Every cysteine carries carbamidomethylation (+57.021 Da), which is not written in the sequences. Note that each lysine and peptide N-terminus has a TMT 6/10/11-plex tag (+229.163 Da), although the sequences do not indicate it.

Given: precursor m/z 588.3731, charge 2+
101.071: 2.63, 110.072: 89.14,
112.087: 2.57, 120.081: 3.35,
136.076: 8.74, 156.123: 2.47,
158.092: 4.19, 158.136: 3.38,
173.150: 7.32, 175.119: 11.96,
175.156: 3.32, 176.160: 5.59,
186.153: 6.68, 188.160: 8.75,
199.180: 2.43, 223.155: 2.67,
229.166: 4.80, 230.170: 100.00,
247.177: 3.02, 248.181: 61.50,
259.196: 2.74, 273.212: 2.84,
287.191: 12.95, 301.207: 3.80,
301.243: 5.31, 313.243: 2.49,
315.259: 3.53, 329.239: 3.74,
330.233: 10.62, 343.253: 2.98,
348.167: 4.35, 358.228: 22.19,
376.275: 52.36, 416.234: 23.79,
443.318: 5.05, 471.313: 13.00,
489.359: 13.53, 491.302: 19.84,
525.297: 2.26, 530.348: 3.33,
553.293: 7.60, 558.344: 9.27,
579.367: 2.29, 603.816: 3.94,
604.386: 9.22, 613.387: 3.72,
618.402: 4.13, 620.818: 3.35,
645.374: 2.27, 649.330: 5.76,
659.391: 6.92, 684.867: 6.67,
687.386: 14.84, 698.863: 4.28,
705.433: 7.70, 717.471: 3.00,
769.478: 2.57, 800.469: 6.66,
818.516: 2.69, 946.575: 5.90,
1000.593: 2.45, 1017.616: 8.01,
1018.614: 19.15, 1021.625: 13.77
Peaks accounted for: 376.275 (y1 +K), 489.359 (y2 +L), 618.402 (y3 +Q(deam)), 705.433 (y4 +S), 818.516 (y5 +L), 287.191 (b1 +G), 358.228 (b2 +A), 471.313 (b3 +L), 558.344 (b4 +S), 687.386 (b5 +Q(deam)), 800.469 (b6 +L), 259.196 (a1), 330.233 (a2), 443.318 (a3), 530.348 (a4), 659.391 (a5), 579.367 (precursor-H2O^2), 230.170 (tag ion)
Matches:
1. GALSQ(deam)LK, very high
Mods: deamidation on Q5; Monoisotopic mass: 1174.7327 Da; Precursor error: -0.9 ppm; Species: Homo sapiens

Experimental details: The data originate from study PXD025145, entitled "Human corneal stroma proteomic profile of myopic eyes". This one is from Homo sapiens. The digesting enzyme was trypsin. Instrument and fragmentation method: Q Exactive, HCD.